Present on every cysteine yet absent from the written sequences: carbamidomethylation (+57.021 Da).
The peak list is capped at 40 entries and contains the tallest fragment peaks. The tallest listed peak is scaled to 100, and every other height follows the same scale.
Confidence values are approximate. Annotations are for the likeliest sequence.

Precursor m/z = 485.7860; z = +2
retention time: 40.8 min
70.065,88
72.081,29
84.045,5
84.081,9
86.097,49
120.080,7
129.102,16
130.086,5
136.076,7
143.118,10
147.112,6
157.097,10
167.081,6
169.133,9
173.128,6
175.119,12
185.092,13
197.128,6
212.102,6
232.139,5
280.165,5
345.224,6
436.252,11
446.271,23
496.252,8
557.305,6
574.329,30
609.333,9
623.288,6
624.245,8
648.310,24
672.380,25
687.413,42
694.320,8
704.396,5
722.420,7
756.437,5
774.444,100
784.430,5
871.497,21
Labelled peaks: 175.119 y1 | 232.139 y2 | 345.224 y3 | 446.271 y4 | 574.329 y5 | 687.413 y6 | 774.444 y7 | 871.497 y8 | 436.252 y8 2+ | 197.128 b2 | 557.305 y5-NH3 | 756.437 y7-H2O | 169.133 a2 | 157.097 int PS-CO | 167.081 int PS-H2O | 185.092 int PS | 70.065 Imm-P | 72.081 Imm-V | 84.045 Imm-Q-NH3 | 86.097 Imm-L/I
Potential peptides:
#1 VPSLQTIGR - near certain, 99%
Modified residues: none
Calculated monoisotopic mass: 969.5607 Da
Precursor mass error: -3.4 ppm
Intensity explained: 72%
Bonds covered: 8 of 8
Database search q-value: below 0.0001
From protein: Putative synapsin (A0A3Q0KL50)
Position in protein: 485-493
Precursor neutral mass: 969.557 Da

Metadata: The sample was taken from Schistosoma mansoni. Sample details: material: esophageal fragment of adult worm; time: adult, 45 days after mouse infection. The peptides result from digestion with trypsin. The spectra were recorded on Q Exactive HF.